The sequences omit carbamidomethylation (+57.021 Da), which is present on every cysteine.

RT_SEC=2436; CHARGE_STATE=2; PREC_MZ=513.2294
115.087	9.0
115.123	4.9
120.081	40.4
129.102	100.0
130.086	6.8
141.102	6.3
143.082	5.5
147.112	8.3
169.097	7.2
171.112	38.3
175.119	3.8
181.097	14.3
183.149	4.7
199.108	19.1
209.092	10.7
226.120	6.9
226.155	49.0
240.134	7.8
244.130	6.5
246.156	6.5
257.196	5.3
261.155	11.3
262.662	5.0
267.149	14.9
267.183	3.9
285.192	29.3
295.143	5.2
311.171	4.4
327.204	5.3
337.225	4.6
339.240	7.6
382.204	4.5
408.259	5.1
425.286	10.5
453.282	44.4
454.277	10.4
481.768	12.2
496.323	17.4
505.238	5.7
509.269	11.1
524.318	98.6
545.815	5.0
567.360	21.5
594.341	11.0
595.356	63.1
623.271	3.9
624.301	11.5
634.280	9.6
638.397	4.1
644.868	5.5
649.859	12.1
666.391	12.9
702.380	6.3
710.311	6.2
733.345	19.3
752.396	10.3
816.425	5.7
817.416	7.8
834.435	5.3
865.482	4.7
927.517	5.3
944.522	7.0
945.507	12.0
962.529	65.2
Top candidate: SDLSFDDAR
Assignment confidence: 90%
Alternatives: none
Mods: none | Formula: C42H64N12O18 | Theoretical neutral mass: 1024.4462 Da | Precursor mass error: -1.9 ppm | Matched intensity: 6% | Backbone bonds with an ion: 4 of 8 | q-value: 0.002 | Protein match: Acyl-[acyl-carrier-protein]--UDP-N-acetylglucosamine O-acyltransferase (lpxA, Q1LNE6) | Residues: 225-233
Ions assigned:
mz,ion
120.081,Imm-F
246.156,y(2)
710.311,y(6)
623.271,y(5)
175.119,y(1)

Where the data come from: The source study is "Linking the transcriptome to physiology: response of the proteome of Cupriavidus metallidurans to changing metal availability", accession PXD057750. The sample was sourced from Cupriavidus metallidurans CH34. Sample conditions: medium: Tris-buffered mineral salt medium with sodium gluconate. The protease used was trypsin. Data were collected with HCD fragmentation on Orbitrap Exploris 480.